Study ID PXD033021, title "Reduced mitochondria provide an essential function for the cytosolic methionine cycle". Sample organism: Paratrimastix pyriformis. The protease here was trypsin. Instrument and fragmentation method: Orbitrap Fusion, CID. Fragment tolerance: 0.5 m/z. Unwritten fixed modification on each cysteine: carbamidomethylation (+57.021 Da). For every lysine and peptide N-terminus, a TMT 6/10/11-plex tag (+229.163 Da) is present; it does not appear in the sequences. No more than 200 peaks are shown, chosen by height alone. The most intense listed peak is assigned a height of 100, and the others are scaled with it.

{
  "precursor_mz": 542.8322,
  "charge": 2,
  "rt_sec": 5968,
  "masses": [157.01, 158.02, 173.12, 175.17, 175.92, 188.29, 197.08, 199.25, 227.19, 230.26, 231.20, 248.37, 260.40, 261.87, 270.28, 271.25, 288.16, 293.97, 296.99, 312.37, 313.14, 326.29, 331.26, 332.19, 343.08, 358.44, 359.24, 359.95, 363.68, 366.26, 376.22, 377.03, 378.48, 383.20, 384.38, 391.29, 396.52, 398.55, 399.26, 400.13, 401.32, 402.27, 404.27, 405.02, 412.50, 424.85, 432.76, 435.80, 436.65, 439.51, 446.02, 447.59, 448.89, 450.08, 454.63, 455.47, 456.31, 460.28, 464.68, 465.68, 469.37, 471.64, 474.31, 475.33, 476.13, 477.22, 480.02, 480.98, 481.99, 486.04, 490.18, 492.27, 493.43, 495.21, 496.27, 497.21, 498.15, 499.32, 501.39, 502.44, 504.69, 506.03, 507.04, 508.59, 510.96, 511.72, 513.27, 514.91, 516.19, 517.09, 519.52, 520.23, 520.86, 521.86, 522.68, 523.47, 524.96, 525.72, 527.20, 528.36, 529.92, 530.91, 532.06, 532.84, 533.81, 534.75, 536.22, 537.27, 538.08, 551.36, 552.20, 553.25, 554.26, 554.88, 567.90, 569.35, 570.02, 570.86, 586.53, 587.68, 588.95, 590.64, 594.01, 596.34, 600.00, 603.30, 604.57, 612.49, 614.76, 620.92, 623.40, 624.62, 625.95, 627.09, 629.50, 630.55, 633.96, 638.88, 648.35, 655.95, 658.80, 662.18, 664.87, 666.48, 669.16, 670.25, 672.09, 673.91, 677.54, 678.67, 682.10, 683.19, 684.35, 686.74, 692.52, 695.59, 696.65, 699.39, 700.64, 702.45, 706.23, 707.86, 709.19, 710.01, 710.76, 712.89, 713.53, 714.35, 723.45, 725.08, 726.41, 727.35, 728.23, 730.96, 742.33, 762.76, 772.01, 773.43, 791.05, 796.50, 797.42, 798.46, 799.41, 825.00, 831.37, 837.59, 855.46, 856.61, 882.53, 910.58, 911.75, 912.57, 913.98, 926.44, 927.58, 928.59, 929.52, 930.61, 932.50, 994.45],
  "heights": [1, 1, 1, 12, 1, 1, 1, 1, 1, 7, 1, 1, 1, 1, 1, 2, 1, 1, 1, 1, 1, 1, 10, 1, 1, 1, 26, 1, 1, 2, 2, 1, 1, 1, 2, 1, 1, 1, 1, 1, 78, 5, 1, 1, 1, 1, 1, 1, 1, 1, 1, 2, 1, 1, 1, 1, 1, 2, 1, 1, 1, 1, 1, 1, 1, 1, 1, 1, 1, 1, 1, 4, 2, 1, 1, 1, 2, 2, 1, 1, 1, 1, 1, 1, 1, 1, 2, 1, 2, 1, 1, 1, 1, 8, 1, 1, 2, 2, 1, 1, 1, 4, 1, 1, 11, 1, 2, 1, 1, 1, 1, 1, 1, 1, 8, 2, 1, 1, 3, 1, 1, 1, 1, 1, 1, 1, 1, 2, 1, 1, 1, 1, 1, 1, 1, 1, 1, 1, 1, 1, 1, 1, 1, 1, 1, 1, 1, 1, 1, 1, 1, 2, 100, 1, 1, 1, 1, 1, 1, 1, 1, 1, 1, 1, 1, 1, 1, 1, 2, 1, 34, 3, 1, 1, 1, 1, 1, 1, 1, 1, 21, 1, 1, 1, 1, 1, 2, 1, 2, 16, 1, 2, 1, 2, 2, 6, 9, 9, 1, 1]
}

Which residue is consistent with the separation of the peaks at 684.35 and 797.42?
The residue matching the gap of 113.07 is leucine or isoleucine (L/I), residue mass 113.08.

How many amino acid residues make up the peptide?
7 residues long.

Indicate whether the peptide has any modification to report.
No modifications to list.

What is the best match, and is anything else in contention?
{"EPLDLIR": "secure, 99%"}

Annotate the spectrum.
175.17 is y1, 401.32 is y3, 516.19 is y4, 726.41 is y6, 359.24 is b1, 684.35 is b4, 797.42 is b5, 910.58 is b6, 271.25 is y2-NH3, 499.32 is y4-NH3, 331.26 is a1, 533.81 is prec-H2O^2, 402.27 is y3 13C, 517.09 is y4 13C, 727.35 is y6 13C, 798.46 is b5 13C, 911.75 is b6 13C

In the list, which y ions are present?
y1, y3, y4 and y6.

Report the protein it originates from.
LSM3 (PAPYR_190, A0ABQ8UWX9), residues 19 to 25.